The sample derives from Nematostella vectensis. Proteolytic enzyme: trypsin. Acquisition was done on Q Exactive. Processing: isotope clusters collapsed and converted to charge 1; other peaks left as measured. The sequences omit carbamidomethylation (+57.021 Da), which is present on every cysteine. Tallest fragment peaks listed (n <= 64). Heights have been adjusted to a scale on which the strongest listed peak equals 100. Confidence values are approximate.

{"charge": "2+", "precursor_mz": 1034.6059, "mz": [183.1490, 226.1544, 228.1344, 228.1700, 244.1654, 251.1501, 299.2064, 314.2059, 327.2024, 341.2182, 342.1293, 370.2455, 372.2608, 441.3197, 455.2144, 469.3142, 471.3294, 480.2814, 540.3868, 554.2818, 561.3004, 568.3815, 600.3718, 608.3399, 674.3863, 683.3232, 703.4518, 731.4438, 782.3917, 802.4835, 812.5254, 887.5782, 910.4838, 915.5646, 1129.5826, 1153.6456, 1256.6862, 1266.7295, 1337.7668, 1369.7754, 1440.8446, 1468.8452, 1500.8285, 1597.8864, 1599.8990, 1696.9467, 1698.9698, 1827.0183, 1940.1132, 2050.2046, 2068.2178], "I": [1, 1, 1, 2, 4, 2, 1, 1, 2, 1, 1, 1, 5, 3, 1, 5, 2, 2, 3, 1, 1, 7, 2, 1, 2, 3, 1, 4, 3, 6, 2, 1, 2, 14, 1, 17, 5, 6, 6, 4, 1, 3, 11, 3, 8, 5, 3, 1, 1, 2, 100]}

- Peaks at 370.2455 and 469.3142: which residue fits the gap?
  Taking the difference yields 99.0687, in agreement with valine (V), residue mass 99.0684.

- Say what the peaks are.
    244.1654 y2
  372.2608 y3
  471.3294 y4
  600.3718 y5
  812.5254 y7
  1153.6456 y10
  1266.7295 y11
  1337.7668 y12
  1500.8285 y13
  1599.8990 y14
  1698.9698 y15
  1827.0183 y17
  1940.1132 y18
  299.2064 b3
  370.2455 b4
  469.3142 b5
  568.3815 b6
  731.4438 b7
  802.4835 b8
  915.5646 b9
  1256.6862 b12
  1369.7754 b13
  1468.8452 b14
  1597.8864 b15
  1696.9467 b16
  226.1544 y2-H2O
  441.3197 a5
  540.3868 a6
  703.4518 a7
  1440.8446 a14
  2068.2178 prec
  228.1344 internal GAV
  228.1700 internal VK
  327.2024 internal GAVV
  341.2182 internal IGAV
  342.1293 internal PED
  455.2144 internal LPED
  554.2818 internal PEDLV
  683.3232 internal PEDLVE

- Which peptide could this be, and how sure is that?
  KIGAVVYALPEDLVEVKPK
Conf.: 0.99

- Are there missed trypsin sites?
  The peptide has 1, after K1.

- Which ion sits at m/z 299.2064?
  Peak at m/z 299.2064, assigned b3: the first 3 residues (KIG), charge 1+.